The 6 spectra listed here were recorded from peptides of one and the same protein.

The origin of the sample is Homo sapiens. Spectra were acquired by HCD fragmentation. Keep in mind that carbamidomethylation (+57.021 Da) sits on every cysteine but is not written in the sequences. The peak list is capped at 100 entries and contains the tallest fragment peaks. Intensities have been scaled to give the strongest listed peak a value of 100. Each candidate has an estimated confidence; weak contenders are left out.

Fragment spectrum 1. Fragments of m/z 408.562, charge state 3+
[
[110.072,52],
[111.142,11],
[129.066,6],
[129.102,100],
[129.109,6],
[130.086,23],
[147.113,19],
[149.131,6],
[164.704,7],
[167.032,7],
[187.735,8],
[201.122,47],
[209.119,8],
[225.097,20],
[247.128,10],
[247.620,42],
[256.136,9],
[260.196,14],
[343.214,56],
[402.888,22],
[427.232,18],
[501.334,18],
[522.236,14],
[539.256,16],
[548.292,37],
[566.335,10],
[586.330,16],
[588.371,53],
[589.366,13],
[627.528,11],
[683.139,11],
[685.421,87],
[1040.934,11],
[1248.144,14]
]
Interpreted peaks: Imm-H 110.072 | y1-H2O 129.102 | y1-NH3 130.086 | y1 147.113 | int(SL) 201.122 | int(SH) 225.097 | y2 260.196 | y6++ 343.214 | precursor-NH3+++ 402.888 | y4 501.334 | b5 539.256 | y10++ 548.292 | y5 588.371 | y6 685.421
Potential peptides:
1) KGQ(+0.98)SHPSLQLK [very strong, 99%]

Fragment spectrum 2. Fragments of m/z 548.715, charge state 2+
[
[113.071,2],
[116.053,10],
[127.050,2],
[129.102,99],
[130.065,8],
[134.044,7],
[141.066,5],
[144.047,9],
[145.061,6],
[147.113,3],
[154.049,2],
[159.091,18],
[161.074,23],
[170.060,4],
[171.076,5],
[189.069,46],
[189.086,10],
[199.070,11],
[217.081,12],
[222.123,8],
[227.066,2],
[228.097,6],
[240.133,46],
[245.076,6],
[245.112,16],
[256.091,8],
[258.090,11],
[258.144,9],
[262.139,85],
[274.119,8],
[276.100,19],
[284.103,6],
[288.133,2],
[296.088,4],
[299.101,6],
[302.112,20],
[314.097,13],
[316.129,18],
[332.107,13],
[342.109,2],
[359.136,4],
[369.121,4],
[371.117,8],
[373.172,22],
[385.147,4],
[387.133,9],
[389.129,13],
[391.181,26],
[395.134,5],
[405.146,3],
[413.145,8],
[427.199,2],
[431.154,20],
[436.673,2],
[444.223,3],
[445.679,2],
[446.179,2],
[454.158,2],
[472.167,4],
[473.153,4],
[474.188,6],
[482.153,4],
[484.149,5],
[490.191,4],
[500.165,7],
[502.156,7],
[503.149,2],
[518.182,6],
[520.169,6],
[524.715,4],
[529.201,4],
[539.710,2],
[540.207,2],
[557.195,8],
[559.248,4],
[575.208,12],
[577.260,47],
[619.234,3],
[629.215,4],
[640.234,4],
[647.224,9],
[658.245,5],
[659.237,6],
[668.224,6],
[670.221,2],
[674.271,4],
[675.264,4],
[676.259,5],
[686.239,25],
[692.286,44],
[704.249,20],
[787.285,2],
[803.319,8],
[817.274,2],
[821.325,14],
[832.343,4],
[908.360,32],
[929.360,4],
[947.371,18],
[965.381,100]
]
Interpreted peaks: int(GS-H2O) 127.050 | y1 134.044 | int(GS) 145.061 | Imm-W 159.091 | a2 161.074 | b2 189.069 | int(SE-CO) 189.086 | int(SE-H2O) 199.070 | int(SE) 217.081 | int(ED-H2O) 227.066 | int(EK-H2O) 240.133 | int(ED) 245.076 | y2-NH3 245.112 | b3-H2O 258.090 | int(EK) 258.144 | y2 262.139 | int(DW-CO) 274.119 | b3 276.100 | int(WE-CO) 288.133 | int(DW) 302.112 | int(SED-H2O) 314.097 | int(WE) 316.129 | int(SED) 332.107 | y3-H2O 373.172 | b4-H2O 387.133 | int(GSED) 389.129 | y3 391.181 | b4 405.146 | int(EDW-H2O) 413.145 | int(EDW) 431.154 | int(WEK) 444.223 | y7-H2O++ 445.679 | y7-H2O++ 13C 446.179 | y8-H2O++ 474.188 | b5-H2O 502.156 | b5 520.169 | precursor-H2O++ 539.710 | precursor-NH3++ 540.207 | y4-H2O 559.248 | y4 577.260 | y5-H2O 674.271 | y5-NH3 675.264 | y5 692.286 | y6-H2O 803.319 | b7-H2O 817.274 | y6 821.325 | y7 908.360 | y8-H2O 947.371 | y8 965.381
Potential peptides:
1) MGSEDWEKD [very strong, 99%]

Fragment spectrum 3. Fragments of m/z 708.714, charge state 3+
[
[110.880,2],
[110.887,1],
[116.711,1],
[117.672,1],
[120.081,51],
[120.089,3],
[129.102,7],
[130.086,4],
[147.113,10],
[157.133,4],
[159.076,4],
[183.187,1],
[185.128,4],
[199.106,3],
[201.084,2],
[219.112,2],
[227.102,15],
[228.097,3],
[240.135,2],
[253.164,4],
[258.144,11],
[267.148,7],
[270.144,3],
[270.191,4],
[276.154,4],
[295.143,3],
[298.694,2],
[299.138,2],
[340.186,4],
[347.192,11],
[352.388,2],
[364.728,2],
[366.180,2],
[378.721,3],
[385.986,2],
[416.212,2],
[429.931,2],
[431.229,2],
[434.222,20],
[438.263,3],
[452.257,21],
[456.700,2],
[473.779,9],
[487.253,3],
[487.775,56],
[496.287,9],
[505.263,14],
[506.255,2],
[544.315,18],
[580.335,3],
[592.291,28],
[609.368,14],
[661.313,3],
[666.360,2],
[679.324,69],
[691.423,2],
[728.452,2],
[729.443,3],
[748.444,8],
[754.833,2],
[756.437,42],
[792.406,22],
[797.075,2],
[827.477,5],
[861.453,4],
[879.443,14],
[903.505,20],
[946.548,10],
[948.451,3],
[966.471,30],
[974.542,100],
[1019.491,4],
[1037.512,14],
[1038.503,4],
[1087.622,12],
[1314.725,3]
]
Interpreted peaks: Imm-F 120.081 | y1-H2O 129.102 | y1-NH3 130.086 | y1 147.113 | int(AL-CO) 157.133 | int(AS) 159.076 | int(AL) 185.128 | int(PE-CO) 199.106 | int(FA) 219.112 | int(PE) 227.102 | b4-NH3++ 240.135 | b2-NH3 253.164 | y2-H2O 258.144 | int(FF-CO) 267.148 | b2 270.191 | y2 276.154 | int(FF) 295.143 | int(PEI) 340.186 | y3 347.192 | int(FFA) 366.180 | b6++ 378.721 | y4-H2O 416.212 | y4 434.222 | b7++ 452.257 | y5-H2O 487.253 | b8++ 487.775 | b4 496.287 | y5 505.263 | b9++ 544.315 | y6 592.291 | b5 609.368 | y7-H2O 661.313 | y7 679.324 | b6 756.437 | y8 792.406 | y9 879.443 | b7 903.505 | a8 946.548 | y10-H2O 948.451 | y10 966.471 | b8 974.542 | y11-H2O 1019.491 | y11 1037.512 | b9 1087.622 | b12-H2O 1314.725
Potential peptides:
1) IRPEIFFALASSLSSASAEK [very strong, 99%]

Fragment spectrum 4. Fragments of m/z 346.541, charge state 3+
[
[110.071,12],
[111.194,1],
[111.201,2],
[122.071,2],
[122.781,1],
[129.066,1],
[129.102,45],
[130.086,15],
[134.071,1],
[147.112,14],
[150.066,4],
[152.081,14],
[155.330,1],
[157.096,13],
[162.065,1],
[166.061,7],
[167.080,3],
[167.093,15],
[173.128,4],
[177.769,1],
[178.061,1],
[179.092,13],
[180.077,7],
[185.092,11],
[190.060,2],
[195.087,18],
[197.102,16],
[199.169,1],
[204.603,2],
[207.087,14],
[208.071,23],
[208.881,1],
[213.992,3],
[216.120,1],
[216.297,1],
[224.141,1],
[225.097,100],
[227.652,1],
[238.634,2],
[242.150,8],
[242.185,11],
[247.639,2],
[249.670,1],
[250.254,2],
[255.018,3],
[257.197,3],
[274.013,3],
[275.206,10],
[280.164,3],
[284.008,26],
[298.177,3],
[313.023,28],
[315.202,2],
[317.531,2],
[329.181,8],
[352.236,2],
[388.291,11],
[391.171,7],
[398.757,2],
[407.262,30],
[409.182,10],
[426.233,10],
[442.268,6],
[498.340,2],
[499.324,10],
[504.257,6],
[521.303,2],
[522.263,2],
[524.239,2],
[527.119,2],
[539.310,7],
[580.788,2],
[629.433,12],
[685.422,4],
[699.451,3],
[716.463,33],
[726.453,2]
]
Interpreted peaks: Imm-H 110.071 | y1-H2O 129.102 | y1-NH3 130.086 | y1 147.112 | int(PS-CO) 157.096 | int(PS-H2O) 167.080 | int(PS) 185.092 | a2 197.102 | b2-H2O 207.087 | b2 225.097 | int(LQ) 242.150 | int(LK) 242.185 | y2-H2O 257.197 | y2 275.206 | int(PSL-H2O) 280.164 | int(PSL) 298.177 | y8+++ 317.531 | int(SLQ) 329.181 | y3 388.291 | b4-H2O 391.171 | y7++ 407.262 | b4 409.182 | int(PSLQ) 426.233 | y4-H2O 498.340 | y4-NH3 499.324 | b5-H2O 504.257 | b5 522.263 | y5 629.433 | y6 716.463
Potential peptides:
1) SHPSLQLKK [very strong, 99%]

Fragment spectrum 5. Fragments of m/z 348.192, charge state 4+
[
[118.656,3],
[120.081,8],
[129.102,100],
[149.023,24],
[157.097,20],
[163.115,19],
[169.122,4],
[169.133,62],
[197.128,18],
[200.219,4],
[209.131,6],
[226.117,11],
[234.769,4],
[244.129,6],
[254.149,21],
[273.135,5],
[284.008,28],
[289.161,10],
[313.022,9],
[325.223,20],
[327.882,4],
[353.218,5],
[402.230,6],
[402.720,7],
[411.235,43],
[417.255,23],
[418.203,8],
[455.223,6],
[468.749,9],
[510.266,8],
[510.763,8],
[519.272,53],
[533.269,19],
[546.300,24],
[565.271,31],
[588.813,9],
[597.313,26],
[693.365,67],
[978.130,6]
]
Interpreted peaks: Imm-F 120.081 | y1-H2O 129.102 | int(VG) 157.097 | a2 169.133 | b2 197.128 | y3++ 209.131 | int(DK) 244.129 | b3 254.149 | a4 325.223 | b4 353.218 | y6-H2O++ 402.230 | y6-NH3++ 402.720 | y6++ 411.235 | y3 417.255 | y7++ 468.749 | y8-H2O++ 510.266 | y8-NH3++ 510.763 | y8++ 519.272 | y4 546.300 | y10++ 597.313 | y5 693.365
Potential peptides:
1) PVGVTDKFENRK [very strong, 99%]

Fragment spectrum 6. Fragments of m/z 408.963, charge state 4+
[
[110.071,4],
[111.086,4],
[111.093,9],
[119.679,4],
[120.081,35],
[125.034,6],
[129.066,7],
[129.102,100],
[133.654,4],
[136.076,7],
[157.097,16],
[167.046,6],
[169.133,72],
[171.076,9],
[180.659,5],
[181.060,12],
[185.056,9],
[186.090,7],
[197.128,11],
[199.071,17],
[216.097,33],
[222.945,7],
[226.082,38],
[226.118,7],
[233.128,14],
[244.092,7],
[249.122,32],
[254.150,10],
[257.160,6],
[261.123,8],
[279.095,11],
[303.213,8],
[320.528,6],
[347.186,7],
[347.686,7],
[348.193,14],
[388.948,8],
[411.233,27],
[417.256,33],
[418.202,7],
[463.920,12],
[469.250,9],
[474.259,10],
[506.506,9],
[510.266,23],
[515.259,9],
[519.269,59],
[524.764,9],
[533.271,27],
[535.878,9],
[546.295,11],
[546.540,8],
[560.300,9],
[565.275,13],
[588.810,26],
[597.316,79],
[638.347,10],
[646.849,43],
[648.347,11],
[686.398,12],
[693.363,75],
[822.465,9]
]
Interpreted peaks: Imm-F 120.081 | y1-H2O 129.102 | int(VG) 157.097 | int(PV-CO) 169.133 | int(PV) 197.128 | a2 216.097 | b2-H2O 226.082 | b2 244.092 | int(PVG) 254.150 | y2 303.213 | y5++ 347.186 | y12++++ 348.193 | y6++ 411.233 | y3 417.256 | y12+++ 463.920 | y8-H2O++ 510.266 | y8++ 519.269 | y4 546.295 | y10++ 597.316 | y11++ 646.849 | y5 693.363
Potential peptides:
1) NEPVGVTDKFENRK [very strong, 99%]

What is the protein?
Interleukin-37 (IL37, Q9NZH6).

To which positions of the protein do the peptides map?
MGSEDWEKD (12-20), IRPEIFFALASSLSSASAEK (86-105), KGQSHPSLQLK (126-136), SHPSLQLKK (129-137), NEPVGVTDKFENRK (184-197), PVGVTDKFENRK (186-197).

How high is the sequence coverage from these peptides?
They cover 55 of 218 residues (25%).